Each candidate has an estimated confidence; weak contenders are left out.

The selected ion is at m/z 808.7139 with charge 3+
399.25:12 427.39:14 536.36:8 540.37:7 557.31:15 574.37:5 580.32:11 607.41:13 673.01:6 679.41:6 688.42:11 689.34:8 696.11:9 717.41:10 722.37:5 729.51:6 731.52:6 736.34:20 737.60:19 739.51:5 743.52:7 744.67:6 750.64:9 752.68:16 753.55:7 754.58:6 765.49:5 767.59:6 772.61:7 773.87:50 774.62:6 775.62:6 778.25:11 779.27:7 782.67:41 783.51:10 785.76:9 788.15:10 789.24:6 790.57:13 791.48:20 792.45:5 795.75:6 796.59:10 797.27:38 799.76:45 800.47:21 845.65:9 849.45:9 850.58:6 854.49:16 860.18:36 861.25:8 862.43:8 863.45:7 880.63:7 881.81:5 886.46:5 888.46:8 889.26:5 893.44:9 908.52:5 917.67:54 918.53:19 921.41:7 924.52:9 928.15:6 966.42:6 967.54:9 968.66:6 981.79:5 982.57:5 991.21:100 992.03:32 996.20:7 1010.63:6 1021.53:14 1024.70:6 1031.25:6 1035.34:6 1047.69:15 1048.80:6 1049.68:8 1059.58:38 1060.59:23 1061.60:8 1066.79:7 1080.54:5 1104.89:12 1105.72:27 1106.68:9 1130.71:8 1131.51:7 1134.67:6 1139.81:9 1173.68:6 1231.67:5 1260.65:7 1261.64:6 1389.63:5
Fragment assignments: 557.31 -> y5, 717.41 -> y6, 967.54 -> y8, 752.68 -> y12 2+, 860.18 -> y14 2+, 917.67 -> y15 2+, 991.21 -> y16 2+, 1047.69 -> y17 2+, 1104.89 -> y18 2+, 729.51 -> b12 2+, 785.76 -> b13 2+, 1130.71 -> b19-H2O 2+, 854.49 -> y7 or b14 2+, 1139.81 -> b19 2+ or y19-H2O 2+, 968.66 -> y8 13C
Peptide call: QSDIFDLTC[Carbamidomethyl]TYLIHC[Carbamidomethyl]PNAQK (0.99)
Theoretical neutral mass: 2423.1250 Da
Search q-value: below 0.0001
Measured neutral mass: 2423.120 Da

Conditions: Sampled organism(s): Magallana gigas. Experimental condition: material: gill mitochondria; extract: phosphoprotein-enriched mitochondrial proteins. Enzymatic digestion was performed using trypsin. Fragment m/z values are accurate only to about 0.5.